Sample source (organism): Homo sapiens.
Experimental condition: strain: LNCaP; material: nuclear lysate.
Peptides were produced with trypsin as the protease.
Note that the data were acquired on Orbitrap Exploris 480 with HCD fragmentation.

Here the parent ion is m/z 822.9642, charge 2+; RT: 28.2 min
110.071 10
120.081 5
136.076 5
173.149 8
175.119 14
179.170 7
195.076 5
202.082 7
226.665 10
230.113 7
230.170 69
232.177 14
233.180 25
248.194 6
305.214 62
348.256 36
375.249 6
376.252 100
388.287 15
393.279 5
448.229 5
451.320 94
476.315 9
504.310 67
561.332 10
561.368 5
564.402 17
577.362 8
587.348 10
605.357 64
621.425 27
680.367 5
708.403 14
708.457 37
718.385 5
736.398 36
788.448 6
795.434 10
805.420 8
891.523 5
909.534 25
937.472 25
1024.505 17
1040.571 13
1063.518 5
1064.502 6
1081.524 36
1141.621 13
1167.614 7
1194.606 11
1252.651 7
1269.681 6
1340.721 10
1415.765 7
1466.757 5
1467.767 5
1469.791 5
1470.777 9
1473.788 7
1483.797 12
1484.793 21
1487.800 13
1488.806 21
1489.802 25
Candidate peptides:
* (+304.21)-AQTMSNSGIK(+304.21): 0.99
Modifications: a TMTpro tag on the N-terminus and a TMTpro tag on K10
Chemical formula: C57[13C]14H123N15[15N]4O22S
Precursor error: -1.4 ppm
Bonds covered: 8 of 9
Species: Homo sapiens
Residues whose order the peaks leave open: S5-N6
Fragment ions:
- y1, 451.32
- y2, 564.40
- y3, 621.43
- y4, 708.46
- y6, 909.53
- y7, 1040.57
- y8, 1141.62
- y9, 1269.68
- b1, 376.25
- b2, 504.31
- b3, 605.36
- b4, 736.40
- b6, 937.47
- b7, 1024.51
- b8, 1081.52
- b9, 1194.61
- y6-H2O, 891.52
- y9-NH3, 1252.65
- b3-H2O, 587.35
- b4-H2O, 718.39
- b5-H2O, 805.42
- b8-H2O, 1063.52
- b8-NH3, 1064.50
- a1, 348.26
- a2, 476.32
- a3, 577.36
- a4, 708.40
- int SN, 202.08
- int QT, 230.11
- cleaved tag, 305.21